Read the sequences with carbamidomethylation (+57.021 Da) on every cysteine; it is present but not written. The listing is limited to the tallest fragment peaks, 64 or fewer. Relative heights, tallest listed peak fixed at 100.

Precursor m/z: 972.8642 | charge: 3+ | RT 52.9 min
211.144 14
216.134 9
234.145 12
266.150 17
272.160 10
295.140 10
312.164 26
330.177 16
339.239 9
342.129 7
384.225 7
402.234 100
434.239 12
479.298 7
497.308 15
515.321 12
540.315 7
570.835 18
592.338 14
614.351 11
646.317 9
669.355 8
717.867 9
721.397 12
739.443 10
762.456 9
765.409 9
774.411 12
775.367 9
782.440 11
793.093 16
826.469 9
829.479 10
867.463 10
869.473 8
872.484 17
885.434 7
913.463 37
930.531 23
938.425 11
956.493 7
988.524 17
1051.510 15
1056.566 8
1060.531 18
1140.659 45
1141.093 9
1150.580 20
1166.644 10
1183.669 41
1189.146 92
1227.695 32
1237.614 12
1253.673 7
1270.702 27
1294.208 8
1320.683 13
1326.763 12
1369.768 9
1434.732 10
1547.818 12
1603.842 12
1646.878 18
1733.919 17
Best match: ASKPLPPAPAPDEYLVSPITGEK(carb)IPASK
Confidence: 35%
Assignments: 234.145 = y2 | 402.234 = y4 | 515.321 = y5 | 872.484 = y8 | 1183.669 = y11 | 592.338 = y11++ | 1270.702 = y12 | 1369.768 = y13 | 384.225 = b4 | 497.308 = b5 | 762.456 = b8 | 1434.732 = b14 | 717.867 = b14++ | 1547.818 = b15 | 774.411 = b15++ | 1646.878 = b16 | 1733.919 = b17 | 867.463 = b17++ | 216.134 = y2-H2O | 1166.644 = y11-NH3 | 479.298 = b5-H2O | 765.409 = b15-H2O++ | 211.144 = internal PL | 266.150 = internal PPA | 272.160 = internal ITG | 339.239 = internal KPL | 342.129 = internal PDE | 434.239 = internal PPAPA | 669.355 = internal PITGEK(carb)

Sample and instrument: The biological material was derived from Homo sapiens. Proteins were digested with trypsin. Acquired on Q Exactive HF with HCD.